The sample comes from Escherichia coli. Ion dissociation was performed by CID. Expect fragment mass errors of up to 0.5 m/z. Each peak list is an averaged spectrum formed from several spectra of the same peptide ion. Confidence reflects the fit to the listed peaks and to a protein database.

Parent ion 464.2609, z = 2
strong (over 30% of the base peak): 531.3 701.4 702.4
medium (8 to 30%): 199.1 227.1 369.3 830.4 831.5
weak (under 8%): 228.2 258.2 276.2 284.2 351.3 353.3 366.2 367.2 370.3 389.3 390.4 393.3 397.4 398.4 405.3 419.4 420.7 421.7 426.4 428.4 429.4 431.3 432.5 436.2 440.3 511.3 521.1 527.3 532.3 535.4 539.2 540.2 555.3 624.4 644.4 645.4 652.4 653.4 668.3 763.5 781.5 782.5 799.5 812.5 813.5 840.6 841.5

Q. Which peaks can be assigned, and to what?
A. 276.2 is y2 | 389.3 is y3 | 531.3 is y5 | 644.4 is y6 | 701.4 is y7 | 830.4 is y8 | 227.1 is b2 | 284.2 is b3 | 397.4 is b4 | 539.2 is b6 | 652.4 is b7 | 781.5 is b8 | 258.2 is y2-H2O | 812.5 is y8-H2O | 199.1 is a2 | 369.3 is a4 | 511.3 is a6 | 390.4 is y3 isotope | 398.4 is b4 isotope | 532.3 is y5 isotope | 540.2 is b6 isotope | 645.4 is y6 isotope | 653.4 is b7 isotope | 702.4 is y7 isotope | 782.5 is b8 isotope | 831.5 is y8 isotope

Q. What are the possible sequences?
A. PEGIAALEK
Confidence: secure
Other possibilities: none close

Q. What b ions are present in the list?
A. b2, b3, b4, b6, b7 and b8.

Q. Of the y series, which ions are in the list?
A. y2, y3, y5, y6, y7 and y8.